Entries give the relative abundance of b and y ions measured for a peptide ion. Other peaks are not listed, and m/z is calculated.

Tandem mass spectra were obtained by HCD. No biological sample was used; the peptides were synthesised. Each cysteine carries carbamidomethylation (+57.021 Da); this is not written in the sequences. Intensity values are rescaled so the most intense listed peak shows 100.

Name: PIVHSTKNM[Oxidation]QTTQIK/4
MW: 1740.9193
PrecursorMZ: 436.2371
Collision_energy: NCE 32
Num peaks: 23
147.113 100 y1
211.144 55 b2
224.139 90 b4²⁺
260.197 42 y2
267.655 8 b5²⁺
310.213 23 b3
388.255 8 y3
418.548 13 b11³⁺
433.226 9 y7²⁺
447.271 28 b4
452.231 13 b12³⁺
478.245 69 y12³⁺
489.303 80 y4
490.247 12 y8²⁺
511.268 24 y13³⁺
548.963 32 y14³⁺
554.295 25 y9²⁺
590.351 76 y5
604.819 43 y10²⁺
648.335 76 y11²⁺
716.864 27 y12²⁺
718.409 18 y6
979.488 11 y8

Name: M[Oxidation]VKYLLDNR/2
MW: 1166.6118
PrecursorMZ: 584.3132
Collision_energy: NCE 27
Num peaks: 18
175.119 5 y1
247.111 23 b2
289.162 100 y2
375.206 8 b3
397.214 2 y6²⁺
404.189 11 y3
461.261 33 y7²⁺
510.795 4 y8²⁺
517.273 19 y4
538.269 12 b4
630.357 34 y5
651.353 8 b5
764.438 4 b6
793.420 73 y6
879.464 38 b7
921.515 43 y7
993.507 1 b8
1020.584 4 y8

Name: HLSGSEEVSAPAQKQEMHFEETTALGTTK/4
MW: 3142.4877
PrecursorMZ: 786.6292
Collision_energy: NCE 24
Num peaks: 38
147.113 3 y1
251.150 50 b2
370.664 7 b7²⁺
406.230 7 y4
420.198 15 b8²⁺
463.714 10 b9²⁺
611.278 8 b6
649.639 14 b18³⁺
667.833 11 y12²⁺
691.398 7 y7
698.662 13 b19³⁺
716.353 79 y19³⁺
733.353 25 y13²⁺
740.032 7 y20³⁺
740.321 25 b7
741.676 15 b20³⁺
769.042 18 y21³⁺
784.690 17 b21³⁺
792.446 8 y8
839.389 13 b8
839.905 10 b16²⁺
845.079 6 y23³⁺
905.425 8 b17²⁺
921.489 6 y9
925.951 8 y16²⁺
926.421 13 b9
936.112 5 y26³⁺
965.122 100 y27³⁺
966.119 39 b27³⁺
973.955 5 b18²⁺
989.981 7 y17²⁺
997.458 26 b10
1002.817 22 y28³⁺
1050.531 12 y10
1074.026 76 y19²⁺
1109.544 11 y20²⁺
1153.060 26 y21²⁺
1197.600 8 y11

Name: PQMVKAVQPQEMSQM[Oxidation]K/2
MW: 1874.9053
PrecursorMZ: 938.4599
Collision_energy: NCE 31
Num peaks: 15
226.119 77 b2
294.148 23 y2
357.159 100 b3
456.228 73 b4
509.239 7 y4
584.323 23 b5
640.279 10 y5
655.360 44 b6
754.428 47 b7
882.487 56 b8
994.433 80 y8
1122.492 14 y9
1221.560 24 y10
1292.597 29 y11
1420.692 13 y12

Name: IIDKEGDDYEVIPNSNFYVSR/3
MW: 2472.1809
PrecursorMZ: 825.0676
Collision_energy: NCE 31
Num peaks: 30
175.119 2 y1
227.175 4 b2
262.151 4 y2
342.202 1 b3
361.219 3 y3
443.711 1 b8²⁺
470.297 1 b4
524.283 6 y4
542.265 22 y9²⁺
589.764 6 b10²⁺
598.807 2 y10²⁺
599.340 4 b5
639.298 1 b11²⁺
656.361 1 b6
671.351 4 y5
771.388 2 b7
785.394 4 y6
794.394 1 y13²⁺
872.426 10 y7
886.415 7 b8
986.469 11 y8
1049.479 7 b9
1066.500 7 y18²⁺
1083.522 100 y9
1178.521 21 b10
1196.606 6 y10
1277.590 13 b11
1295.674 2 y11
1390.674 3 b12
1424.717 1 y12

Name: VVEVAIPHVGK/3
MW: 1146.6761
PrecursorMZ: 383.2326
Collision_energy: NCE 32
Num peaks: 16
147.113 3 y1
199.144 16 b2
204.134 6 y2
220.634 1 y4²⁺
269.161 9 y5²⁺
303.203 24 y3
325.703 2 y6²⁺
328.187 6 b3
410.756 1 y8²⁺
427.255 1 b4
440.262 17 y4
537.314 100 y5
650.398 9 y6
721.436 20 y7
820.504 5 y8
949.547 1 y9

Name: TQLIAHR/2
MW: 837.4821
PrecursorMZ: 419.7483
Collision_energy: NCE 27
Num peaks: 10
175.119 39 y1
230.114 60 b2
305.195 3 y5²⁺
312.178 8 y2
343.198 25 b3
369.224 3 y6²⁺
383.215 41 y3
456.282 2 b4
496.299 44 y4
609.383 100 y5

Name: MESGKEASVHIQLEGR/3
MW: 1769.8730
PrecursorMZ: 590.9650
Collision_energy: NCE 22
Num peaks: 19
232.140 22 y2
261.090 22 b2
361.183 3 y3
426.738 15 y7²⁺
474.267 4 y4
528.743 56 b10²⁺
555.307 13 y10²⁺
585.285 100 b11²⁺
602.326 32 y5
619.828 19 y11²⁺
649.314 17 b12²⁺
683.875 4 y12²⁺
705.856 5 b13²⁺
712.386 20 y13²⁺
715.410 33 y6
755.902 62 y14²⁺
770.377 28 b14²⁺
820.424 11 y15²⁺
919.419 6 b9

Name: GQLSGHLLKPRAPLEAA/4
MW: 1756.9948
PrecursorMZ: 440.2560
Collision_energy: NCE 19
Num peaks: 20
161.092 57 y2
186.087 91 b2
290.135 1 y3
299.171 15 b3
386.203 2 b4
458.273 2 y13³⁺
467.777 1 b9²⁺
487.284 9 y14³⁺
490.296 10 b14³⁺
524.979 54 y15³⁺
533.311 100 b15³⁺
556.990 59 b16³⁺
589.866 2 y11²⁺
686.907 14 y13²⁺
727.410 1 y7
730.423 3 y14²⁺
734.941 11 b14²⁺
799.462 56 b15²⁺
806.452 3 b8
934.547 1 b9